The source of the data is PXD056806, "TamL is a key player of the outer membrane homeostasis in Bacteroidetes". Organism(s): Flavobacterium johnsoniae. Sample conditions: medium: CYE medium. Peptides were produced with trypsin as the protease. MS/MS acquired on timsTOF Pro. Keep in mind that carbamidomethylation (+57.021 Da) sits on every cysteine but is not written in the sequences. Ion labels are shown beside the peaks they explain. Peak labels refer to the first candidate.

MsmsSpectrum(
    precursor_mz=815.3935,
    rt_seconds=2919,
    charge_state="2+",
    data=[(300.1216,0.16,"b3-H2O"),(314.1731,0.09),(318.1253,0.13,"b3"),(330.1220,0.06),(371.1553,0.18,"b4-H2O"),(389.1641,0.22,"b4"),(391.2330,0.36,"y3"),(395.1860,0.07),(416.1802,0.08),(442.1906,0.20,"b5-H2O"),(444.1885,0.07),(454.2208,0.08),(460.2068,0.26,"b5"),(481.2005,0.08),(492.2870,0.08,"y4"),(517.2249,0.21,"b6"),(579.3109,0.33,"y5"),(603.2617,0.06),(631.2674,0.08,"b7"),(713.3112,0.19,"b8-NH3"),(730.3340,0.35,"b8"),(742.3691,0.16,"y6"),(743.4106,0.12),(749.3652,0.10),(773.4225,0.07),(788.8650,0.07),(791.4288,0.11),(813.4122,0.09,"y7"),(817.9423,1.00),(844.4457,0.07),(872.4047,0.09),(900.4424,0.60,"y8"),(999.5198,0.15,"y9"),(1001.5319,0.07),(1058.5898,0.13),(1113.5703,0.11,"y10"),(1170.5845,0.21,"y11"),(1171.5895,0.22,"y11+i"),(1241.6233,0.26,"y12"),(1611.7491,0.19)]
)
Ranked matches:
* TTDAAGNVSAYSTPFK, 99%
Elemental formula: C71H108N18O26
Error: +2.6 ppm
Intensity explained: 64%
Cleavages seen: 11 of 15
Taxon: Flavobacterium johnsoniae
Neutral mass: 1628.772 Da
Stretches of unproven order: T1-D3, P14-K16